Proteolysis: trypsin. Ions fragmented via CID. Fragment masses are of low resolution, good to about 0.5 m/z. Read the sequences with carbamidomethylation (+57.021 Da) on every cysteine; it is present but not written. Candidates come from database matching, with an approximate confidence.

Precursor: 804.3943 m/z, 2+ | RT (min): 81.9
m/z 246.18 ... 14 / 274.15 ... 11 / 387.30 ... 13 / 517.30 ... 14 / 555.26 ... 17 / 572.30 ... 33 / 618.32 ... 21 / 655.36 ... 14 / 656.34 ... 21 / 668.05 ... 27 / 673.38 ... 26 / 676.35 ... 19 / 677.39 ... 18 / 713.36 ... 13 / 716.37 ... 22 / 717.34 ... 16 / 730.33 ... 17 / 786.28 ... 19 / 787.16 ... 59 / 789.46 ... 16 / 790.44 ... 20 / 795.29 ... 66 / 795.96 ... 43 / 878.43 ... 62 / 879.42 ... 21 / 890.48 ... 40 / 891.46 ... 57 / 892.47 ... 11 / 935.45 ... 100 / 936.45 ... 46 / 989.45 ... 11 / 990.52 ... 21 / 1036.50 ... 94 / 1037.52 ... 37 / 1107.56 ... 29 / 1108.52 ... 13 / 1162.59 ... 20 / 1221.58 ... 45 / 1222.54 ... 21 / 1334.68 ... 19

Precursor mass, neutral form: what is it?
The m/z less the proton mass (1.00728), all multiplied by 2, is 1606.774 Da.

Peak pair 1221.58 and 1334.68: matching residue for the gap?
That is a gap of 113.10, so it matches leucine or isoleucine (L/I) (residue mass 113.08).

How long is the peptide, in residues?
Peptide length = 14 residues.

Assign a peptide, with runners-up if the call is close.
1) CIINATGPYTDNIR: confident, 99%

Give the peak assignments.
mz,ion
517.30,y4+
618.32,y5+
878.43,y7+
935.45,y8+
1036.50,y9+
1107.56,y10+
1221.58,y11+
1334.68,y12+
668.05,y12++
274.15,b2+
387.30,b3+
572.30,b5+
673.38,b6+
730.33,b7+
990.52,b9+
555.26,b5-NH3+
655.36,b6-H2O+
656.34,b6-NH3+
713.36,b7-NH3+
246.18,a2+
795.29,prec-H2O++
879.42,y7+ M+1
936.45,y8+ M+1
1037.52,y9+ M+1
1108.52,y10+ M+1
1222.54,y11+ M+1

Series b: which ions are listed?
b2, b3, b5, b6, b7 and b9.